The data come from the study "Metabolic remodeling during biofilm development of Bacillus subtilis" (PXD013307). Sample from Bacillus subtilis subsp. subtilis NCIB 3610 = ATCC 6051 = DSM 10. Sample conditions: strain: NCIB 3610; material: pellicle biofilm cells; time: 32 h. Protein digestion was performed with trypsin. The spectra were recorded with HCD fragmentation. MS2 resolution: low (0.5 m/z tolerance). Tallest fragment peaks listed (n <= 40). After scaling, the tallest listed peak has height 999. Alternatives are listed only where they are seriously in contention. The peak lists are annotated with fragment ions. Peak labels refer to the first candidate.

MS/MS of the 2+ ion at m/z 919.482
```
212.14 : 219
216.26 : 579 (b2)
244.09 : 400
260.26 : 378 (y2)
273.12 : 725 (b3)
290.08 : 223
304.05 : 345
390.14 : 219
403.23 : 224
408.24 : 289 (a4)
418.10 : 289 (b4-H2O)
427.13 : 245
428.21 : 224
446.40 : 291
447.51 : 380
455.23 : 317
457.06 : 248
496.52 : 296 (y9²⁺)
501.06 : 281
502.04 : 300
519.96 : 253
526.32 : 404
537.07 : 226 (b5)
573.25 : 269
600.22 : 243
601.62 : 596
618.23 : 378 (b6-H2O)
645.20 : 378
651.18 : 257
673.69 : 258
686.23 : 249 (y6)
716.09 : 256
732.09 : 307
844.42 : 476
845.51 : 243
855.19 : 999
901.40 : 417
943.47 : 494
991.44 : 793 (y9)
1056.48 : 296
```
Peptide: TNGYTVPNPHAQAQVIK (near certain, 99%)
Formula: C81H128N24O25 | Share of listed intensity explained: 29% | Source protein: Polyketide synthase PksM (pksM, P40872) | Location: 2576-2592 | Species: Bacillus subtilis | Neutral mass: 1836.949 Da | Order taken from the database: T1-N2, Y4-T5, V6-N8, P9-A11, Q12-V15, I16-K17